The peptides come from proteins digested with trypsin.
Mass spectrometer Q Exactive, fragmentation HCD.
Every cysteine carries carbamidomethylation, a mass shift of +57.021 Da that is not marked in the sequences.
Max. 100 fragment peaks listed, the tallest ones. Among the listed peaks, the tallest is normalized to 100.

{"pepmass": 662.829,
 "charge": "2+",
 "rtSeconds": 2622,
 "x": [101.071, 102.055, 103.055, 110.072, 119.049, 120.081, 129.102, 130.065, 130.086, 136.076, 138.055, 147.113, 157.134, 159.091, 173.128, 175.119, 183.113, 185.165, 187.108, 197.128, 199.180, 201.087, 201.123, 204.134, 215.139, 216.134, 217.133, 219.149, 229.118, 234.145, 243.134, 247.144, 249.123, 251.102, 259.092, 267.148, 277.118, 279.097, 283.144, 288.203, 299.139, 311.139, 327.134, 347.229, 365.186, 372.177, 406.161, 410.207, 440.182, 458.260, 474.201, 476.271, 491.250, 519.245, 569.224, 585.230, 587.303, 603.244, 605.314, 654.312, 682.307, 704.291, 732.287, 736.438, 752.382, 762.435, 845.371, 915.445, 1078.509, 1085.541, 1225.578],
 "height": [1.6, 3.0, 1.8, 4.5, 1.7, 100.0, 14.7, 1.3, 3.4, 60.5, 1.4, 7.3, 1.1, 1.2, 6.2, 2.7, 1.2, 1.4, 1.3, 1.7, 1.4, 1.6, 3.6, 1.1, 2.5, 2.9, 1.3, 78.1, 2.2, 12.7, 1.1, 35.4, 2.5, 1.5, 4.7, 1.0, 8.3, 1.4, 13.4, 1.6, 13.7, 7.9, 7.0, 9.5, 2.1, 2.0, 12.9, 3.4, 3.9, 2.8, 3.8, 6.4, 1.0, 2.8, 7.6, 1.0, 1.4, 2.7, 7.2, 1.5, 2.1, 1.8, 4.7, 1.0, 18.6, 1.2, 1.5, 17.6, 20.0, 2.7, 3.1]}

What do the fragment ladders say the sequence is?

Neutral precursor mass: 1323.643 Da, from m/z 662.829 at charge 2+.

y series, reading in from the C-terminus, initial value water plus a proton (19.018):
y1 147.113: +128.095 = K
y2 234.145: +87.032 = S
y3 347.229: +113.084 = L/I
y4 476.271: +129.042 = E
y5 605.314: +129.043 = E
y6 752.382: +147.068 = F
y7 915.445: +163.063 = Y
y8 1078.509: +163.064 = Y
y9 1225.578: +147.069 = F
Step from the final y ion to the whole peptide (MH+): 99.07 = V

The b ions, taken from the N-terminus, build up from a proton (1.007):
b2 247.144: +246.137 = a gap that may be F + V (this step gives no order)
b3 410.207: +163.063 = Y

It matches VFYYFEEISK, which is 1323.639 Da by calculation. Caveat: nothing in these steps tells L from I.

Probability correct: 99%
What each peak is: 120.08 (imm F), 219.15 (a2), 136.08 (imm Y), 247.14 (b2), 1078.51 (y8), 752.38 (y6), 915.45 (y7), 129.10 (y1-18), 299.14 (internal-YY-28), 283.14 (internal-FY-28), 406.16 (internal-FEE), 234.15 (y2), 347.23 (y3), 277.12 (internal-FE), 311.14 (internal-FY), 569.22 (internal-YFEE), 147.11 (y1), 605.31 (y5), 327.13 (internal-YY), 476.27 (y4), 173.13 (internal-IS-28), 259.09 (internal-EE), 440.18 (internal-YFE), 474.20 (internal-FYY), 201.12 (internal-IS), 130.09 (y1-17), 410.21 (b3), 1225.58 (y9), 102.06 (imm E), 216.13 (y2-18), 458.26 (y4-18), 519.25 (internal-FEEI), 603.24 (internal-YYFE), 215.14 (internal-EI-28), 249.12 (internal-FE-28), 372.18 (internal-EEI), 654.31 (p-17(2+)), 587.30 (y5-18), 183.11 (internal-IS-18), 243.13 (internal-EI)